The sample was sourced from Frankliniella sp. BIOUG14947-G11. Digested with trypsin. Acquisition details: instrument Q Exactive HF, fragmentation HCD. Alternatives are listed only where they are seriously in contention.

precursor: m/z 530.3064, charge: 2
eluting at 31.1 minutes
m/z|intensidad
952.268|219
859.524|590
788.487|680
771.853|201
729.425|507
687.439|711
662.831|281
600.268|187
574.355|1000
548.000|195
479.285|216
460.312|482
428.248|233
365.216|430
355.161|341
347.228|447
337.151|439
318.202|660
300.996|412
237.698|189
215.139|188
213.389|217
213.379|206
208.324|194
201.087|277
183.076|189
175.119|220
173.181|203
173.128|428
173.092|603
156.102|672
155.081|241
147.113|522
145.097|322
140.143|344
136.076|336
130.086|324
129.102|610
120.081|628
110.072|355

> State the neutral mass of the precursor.
By the relation M = (m/z − 1.00728) × 2, M is 1058.598 Da.

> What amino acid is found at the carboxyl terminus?
The residue is lysine (K).

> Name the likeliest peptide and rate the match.
* EAATLNLK[+72.0211]K (prob. 90%)

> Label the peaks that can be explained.
y1-H2O	129.102
y1-NH3	130.086
y1	147.113
a2	173.092
b2-H2O	183.076
b2	201.087
y2	347.228
b4-H2O	355.161
int(NLK[+72.0211])	428.248
y3	460.312
y4	574.355
y5	687.439
y6	788.487
y7	859.524

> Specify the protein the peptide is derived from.
Protein phosphatase PP2A regulatory subunit A (LOC113208898, A0A6J1SRG4, Frankliniella occidentalis), residues 462 to 470; the same sequence is also encoded elsewhere (other genes: 1).

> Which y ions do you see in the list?
y1, y2, y3, y4, y5, y6 and y7.

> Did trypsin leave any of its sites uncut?
The peptide contains none.

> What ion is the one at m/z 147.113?
m/z 147.113 is identified as y1, representing the last residue (K), charge 1+.